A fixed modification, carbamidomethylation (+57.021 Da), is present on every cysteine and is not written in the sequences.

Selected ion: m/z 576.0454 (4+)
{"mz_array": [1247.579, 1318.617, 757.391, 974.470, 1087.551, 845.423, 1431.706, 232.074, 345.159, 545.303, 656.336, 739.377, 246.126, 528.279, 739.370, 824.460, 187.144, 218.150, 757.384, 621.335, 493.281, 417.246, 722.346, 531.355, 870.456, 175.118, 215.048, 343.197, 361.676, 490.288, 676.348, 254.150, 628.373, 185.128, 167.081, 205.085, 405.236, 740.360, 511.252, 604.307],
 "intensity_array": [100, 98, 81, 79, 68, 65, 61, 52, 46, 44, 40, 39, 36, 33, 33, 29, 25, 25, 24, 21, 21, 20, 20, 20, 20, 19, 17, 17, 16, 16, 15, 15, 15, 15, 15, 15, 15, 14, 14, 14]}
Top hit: KVDGQQTIIACIESHQFQAK (99%)
PTMs: only the fixed ones; Formula: C99H161N29O32S; Monoisotopic mass: 2300.1583 Da; Backbone bonds with an ion: 13 of 19; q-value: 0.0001; Taxon: Rattus norvegicus
Fragment ions:
218.150 y2
493.281 y4
621.335 y5
845.423 y7
974.470 y8
1087.551 y9
1247.579 y10
1318.617 y11
1431.706 y12
343.197 b3
528.279 b5
656.336 b6
757.384 b7
604.307 y5-NH3
511.252 b5-NH3
739.377 b7-H2O
740.360 b7-NH3
185.128 internal IA
232.074 internal AC
345.159 internal IAC

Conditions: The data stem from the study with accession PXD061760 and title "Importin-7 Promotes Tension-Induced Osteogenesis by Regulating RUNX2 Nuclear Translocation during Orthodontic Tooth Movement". Origin (species): Rattus norvegicus. Experimental condition: material: bone marrow mesenchymal stem cells (lysate); pull-down: IgG control; extract: immunoprecipitate. The sample was digested using trypsin. Note that the instrument was Q Exactive. Fragment peaks have been charge-reduced to 1+ wherever their charge could be determined.